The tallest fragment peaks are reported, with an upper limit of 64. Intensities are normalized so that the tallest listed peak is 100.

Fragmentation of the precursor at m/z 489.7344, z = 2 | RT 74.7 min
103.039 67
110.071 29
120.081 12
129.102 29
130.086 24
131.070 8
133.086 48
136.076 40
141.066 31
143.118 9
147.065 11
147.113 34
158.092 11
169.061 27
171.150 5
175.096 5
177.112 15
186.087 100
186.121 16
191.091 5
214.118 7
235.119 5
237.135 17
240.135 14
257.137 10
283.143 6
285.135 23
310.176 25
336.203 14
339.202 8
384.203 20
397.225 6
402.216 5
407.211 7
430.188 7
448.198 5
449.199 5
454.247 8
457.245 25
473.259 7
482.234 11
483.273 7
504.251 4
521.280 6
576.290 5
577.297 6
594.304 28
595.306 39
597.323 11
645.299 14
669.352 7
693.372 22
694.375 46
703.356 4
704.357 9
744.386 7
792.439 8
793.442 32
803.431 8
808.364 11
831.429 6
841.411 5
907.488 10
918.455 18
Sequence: M(+15.99)SFSSLYK
Confidence: 99%
Competing matches: -
Theoretical neutral mass: 977.4528 Da
Precursor error: +1.5 ppm
Share of listed intensity explained: 18%
Backbone bonds with an ion: 5 of 7
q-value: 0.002
Protein: Cytochrome b-c1 complex subunit 9, mitochondrial (QCR9, P22289)
Protein positions: 1-8
Neutral mass: 977.454 Da
Ion assignments:
103.039 67 ?
110.071 29 ?
120.081 12 F immonium
129.102 29 y1-H2O
130.086 24 y1-NH3
131.070 8 ?
133.086 48 ?
136.076 40 Y immonium
141.066 31 ?
143.118 9 ?
147.065 11 ?
147.113 34 y1
158.092 11 ?
169.061 27 ?
171.150 5 ?
175.096 5 ?
177.112 15 ?
186.087 100 ?
186.121 16 ?
191.091 5 ?
214.118 7 ?
235.119 5 ?
237.135 17 ?
240.135 14 ?
257.137 10 ?
283.143 6 ?
285.135 23 ?
310.176 25 y2
336.203 14 ?
339.202 8 ?
384.203 20 ?
397.225 6 ?
402.216 5 ?
407.211 7 y7-H2O^2+
430.188 7 ?
448.198 5 ?
449.199 5 ?
454.247 8 ?
457.245 25 ?
473.259 7 ?
482.234 11 ?
483.273 7 ?
504.251 4 ?
521.280 6 ?
576.290 5 ?
577.297 6 ?
594.304 28 ?
595.306 39 ?
597.323 11 y5
645.299 14 ?
669.352 7 ?
693.372 22 ?
694.375 46 ?
703.356 4 ?
704.357 9 ?
744.386 7 y6
792.439 8 ?
793.442 32 ?
803.431 8 ?
808.364 11 ?
831.429 6 y7
841.411 5 ?
907.488 10 ?
918.455 18 ?

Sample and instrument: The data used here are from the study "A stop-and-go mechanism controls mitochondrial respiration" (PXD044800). The sample is from Saccharomyces cerevisiae. Sample conditions: material: mitochondria. enzyme=trypsin. Instrument = Orbitrap Exploris 480.